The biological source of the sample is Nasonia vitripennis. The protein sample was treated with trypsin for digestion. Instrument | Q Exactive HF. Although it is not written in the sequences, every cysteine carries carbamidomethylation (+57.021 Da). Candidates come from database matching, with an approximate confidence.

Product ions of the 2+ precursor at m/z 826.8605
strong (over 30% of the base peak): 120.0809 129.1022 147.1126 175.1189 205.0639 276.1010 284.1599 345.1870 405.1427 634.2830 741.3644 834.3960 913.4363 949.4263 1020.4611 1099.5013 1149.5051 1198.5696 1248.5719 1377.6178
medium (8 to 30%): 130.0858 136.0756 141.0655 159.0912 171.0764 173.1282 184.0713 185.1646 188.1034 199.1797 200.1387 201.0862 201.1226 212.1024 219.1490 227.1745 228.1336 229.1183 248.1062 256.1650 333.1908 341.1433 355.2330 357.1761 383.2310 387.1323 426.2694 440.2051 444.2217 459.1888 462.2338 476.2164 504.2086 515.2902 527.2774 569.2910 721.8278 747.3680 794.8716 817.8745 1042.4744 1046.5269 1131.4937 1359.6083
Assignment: M[+15.9949]GAEVEADSLGDEWK [confident]
Modified residues: oxidation on M1
Chemical formula: C69H105N17O28S
Intensity explained: 59%
Bond coverage: 12 of 14
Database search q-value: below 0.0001
Source protein: 40S ribosomal protein S6 (100118087, A0A7M7G153)
Protein positions: 32-46
Taxon: Nasonia vitripennis
Order not fixed by the main ion series: M1-G2, G11-D12
Annotated peaks:
y1	147.1126
y2	333.1908
y3	462.2338
y5	634.2830
y6	747.3680
y7	834.3960
y8	949.4263
y9	1020.4611
y10	1149.5051
y11	1248.5719
y12	1377.6178
b2	205.0639
b3	276.1010
b4	405.1427
b5	504.2086
y1-H2O	129.1022
y1-NH3	130.0858
y3-H2O	444.2217
y10-H2O	1131.4937
y12-H2O	1359.6083
b2-CH4SO	141.0655
b3-CH4SO	212.1024
b4-CH4SO	341.1433
b4-H2O	387.1323
a3	248.1062
a5	476.2164
int(SL-CO)	173.1282
int(AE)	201.0862
int(SL)	201.1226
int(EV)	229.1183
int(GAEV)	357.1761
immonium W	159.0912